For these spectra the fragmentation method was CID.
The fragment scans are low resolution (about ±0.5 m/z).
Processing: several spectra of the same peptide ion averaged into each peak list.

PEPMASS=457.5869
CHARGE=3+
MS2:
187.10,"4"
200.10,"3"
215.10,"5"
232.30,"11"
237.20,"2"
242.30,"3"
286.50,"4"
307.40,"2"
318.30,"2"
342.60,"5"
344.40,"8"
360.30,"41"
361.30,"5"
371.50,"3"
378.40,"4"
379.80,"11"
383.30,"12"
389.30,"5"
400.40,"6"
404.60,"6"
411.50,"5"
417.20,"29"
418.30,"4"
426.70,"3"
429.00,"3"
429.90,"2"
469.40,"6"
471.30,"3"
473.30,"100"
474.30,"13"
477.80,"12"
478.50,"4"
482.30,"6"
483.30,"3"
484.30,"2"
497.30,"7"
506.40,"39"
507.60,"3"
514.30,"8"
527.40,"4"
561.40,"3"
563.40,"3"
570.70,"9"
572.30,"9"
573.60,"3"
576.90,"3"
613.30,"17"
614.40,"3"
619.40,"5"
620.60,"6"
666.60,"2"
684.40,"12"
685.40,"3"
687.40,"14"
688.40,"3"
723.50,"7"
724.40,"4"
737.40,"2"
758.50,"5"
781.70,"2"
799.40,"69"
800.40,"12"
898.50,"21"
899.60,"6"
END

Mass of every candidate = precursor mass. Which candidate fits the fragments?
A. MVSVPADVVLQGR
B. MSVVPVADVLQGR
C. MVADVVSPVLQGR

The answer is B. How many b and y ions match? 16 for A, 22 for B and 13 for C.

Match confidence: 99%
Assignments:
473.30  y(4)
799.40  b(8)
360.30  y(3)
506.40  b(10)^2+
417.20  b(4)
898.50  b(9)
613.30  b(6)
687.40  y(6)
474.30  y(4) isotope
800.40  b(8) isotope
477.80  y(9)^2+
684.40  b(7)
379.80  y(7)^2+
232.30  y(2)
570.70  b(11)^2+
572.30  y(5)
344.40  y(6)^2+
514.30  b(5)
899.60  b(9) isotope
215.10  y(2)-NH3
361.30  y(3) isotope
758.50  y(7)
418.30  b(4) isotope
527.40  y(10)^2+
685.40  b(7) isotope
614.40  b(6) isotope
688.40  y(6) isotope
576.90  y(11)^2+
318.30  b(3)